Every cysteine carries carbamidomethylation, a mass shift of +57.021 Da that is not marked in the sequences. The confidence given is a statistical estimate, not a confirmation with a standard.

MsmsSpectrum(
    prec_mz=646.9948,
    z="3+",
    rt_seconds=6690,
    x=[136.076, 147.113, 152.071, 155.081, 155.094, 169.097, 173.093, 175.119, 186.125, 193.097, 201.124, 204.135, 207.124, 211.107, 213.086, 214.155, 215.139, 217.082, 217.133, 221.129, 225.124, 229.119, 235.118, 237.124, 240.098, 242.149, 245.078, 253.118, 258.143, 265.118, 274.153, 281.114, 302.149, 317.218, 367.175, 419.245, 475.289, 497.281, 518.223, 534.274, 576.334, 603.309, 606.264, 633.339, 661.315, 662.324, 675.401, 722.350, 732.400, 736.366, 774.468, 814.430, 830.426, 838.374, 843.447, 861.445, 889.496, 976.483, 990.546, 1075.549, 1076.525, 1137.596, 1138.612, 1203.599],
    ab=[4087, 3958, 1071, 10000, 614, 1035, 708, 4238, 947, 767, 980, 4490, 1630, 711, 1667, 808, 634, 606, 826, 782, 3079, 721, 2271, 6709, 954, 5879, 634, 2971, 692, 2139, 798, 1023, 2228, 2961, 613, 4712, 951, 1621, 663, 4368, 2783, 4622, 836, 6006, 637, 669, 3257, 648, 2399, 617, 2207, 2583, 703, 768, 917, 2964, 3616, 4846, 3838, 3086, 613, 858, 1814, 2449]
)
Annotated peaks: 175.119 -> y1 +R, 419.245 -> y3 +IM, 534.274 -> y4 +D, 633.339 -> y5 +V, 732.400 -> y6 +V, 861.445 -> y7 +E, 976.483 -> y8 +D, 1075.549 -> y9 +V, 1203.599 -> y10 +Q, 242.149 -> b2 +LQ, 736.366 -> b6, 843.447 -> y7-H2O, 662.324 -> y11-NH3++, 225.124 -> b2-NH3, 214.155 -> a2, 367.175 -> internal TQH
Likeliest peptide: LQQTQHQVDEVVDIMR (high, 99%)
PTMs: none
Elemental formula: C81H135N25O28S
Calculated mass: 1937.9629 Da
Mass error: -0.2 ppm
Share of listed intensity explained: 34%
Protein match: V-SNARE coiled-coil homology domain-containing protein (VAMP3, H0YWF9)
Protein positions: 259-274
Observed mass: 1937.963 Da
Order taken from the database: L1-Q2, Q3-H6, I14-M15
Probably mixed in: GPFTDVVTTNLK/2 at m/z 646.35, with 147.113 -> y1, 155.081 -> b2, 302.149 -> b3, 475.289 -> y4, 518.223 -> b5, 576.334 -> y5, 675.401 -> y6, 774.468 -> y7, 889.496 -> y8, 990.546 -> y9

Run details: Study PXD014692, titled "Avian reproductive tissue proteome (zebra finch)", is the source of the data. The sample material stems from Taeniopygia guttata. The sample: run type: fraction series; extract: RIPA buffer protein extract, SDS-PAGE in-gel tryptic digest. The digest was prepared with trypsin. Run on Q Exactive, fragmented with HCD.